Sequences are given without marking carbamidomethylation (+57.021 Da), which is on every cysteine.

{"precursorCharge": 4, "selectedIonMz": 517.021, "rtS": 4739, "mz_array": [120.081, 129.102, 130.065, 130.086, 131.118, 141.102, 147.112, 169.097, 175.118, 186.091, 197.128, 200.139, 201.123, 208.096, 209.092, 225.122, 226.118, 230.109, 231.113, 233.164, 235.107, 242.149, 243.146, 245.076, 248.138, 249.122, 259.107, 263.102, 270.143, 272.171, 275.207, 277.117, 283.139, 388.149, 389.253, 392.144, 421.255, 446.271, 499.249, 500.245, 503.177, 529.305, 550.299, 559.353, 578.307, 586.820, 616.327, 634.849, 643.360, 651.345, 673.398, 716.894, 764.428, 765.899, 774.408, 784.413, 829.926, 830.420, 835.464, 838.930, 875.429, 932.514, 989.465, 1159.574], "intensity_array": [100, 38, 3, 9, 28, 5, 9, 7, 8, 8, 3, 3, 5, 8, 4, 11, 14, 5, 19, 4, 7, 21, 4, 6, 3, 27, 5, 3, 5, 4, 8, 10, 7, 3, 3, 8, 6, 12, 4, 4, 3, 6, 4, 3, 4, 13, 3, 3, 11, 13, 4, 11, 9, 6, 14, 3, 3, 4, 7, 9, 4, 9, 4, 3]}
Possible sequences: {"LQFEDFIDRVENLGNKK": 0.99}
Bonds covered: 12 of 16
Order taken from the database: L1-Q2, F3-E4, R9-E11
Fragment assignments: [(120.081, "F immonium"), (129.102, "y1-H2O"), (130.086, "y1-NH3"), (147.112, "y1"), (225.122, "b2-NH3"), (235.107, "DF-CO internal"), (242.149, "b2"), (243.146, "NK internal"), (245.076, "ED internal"), (249.122, "FE-CO internal"), (259.107, "FE-H2O internal"), (263.102, "DF internal"), (275.207, "y2"), (277.117, "FE internal"), (389.253, "y3"), (392.144, "FED internal"), (446.271, "y4"), (500.245, "b4-H2O"), (529.305, "y9^2+"), (559.353, "y5"), (578.307, "y10-NH3^2+"), (586.820, "y10^2+"), (634.849, "y11-NH3^2+"), (643.360, "y11^2+"), (673.398, "y6"), (716.894, "y12^2+"), (765.899, "y13-NH3^2+"), (774.408, "y13^2+"), (875.429, "b7-H2O")]

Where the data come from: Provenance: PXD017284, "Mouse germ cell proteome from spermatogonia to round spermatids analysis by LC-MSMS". Sample origin: Mus musculus. The sample: material: male germ cells; fraction: fraction 4. Proteolysis: trypsin. How were the spectra acquired? On Q Exactive HF, using HCD.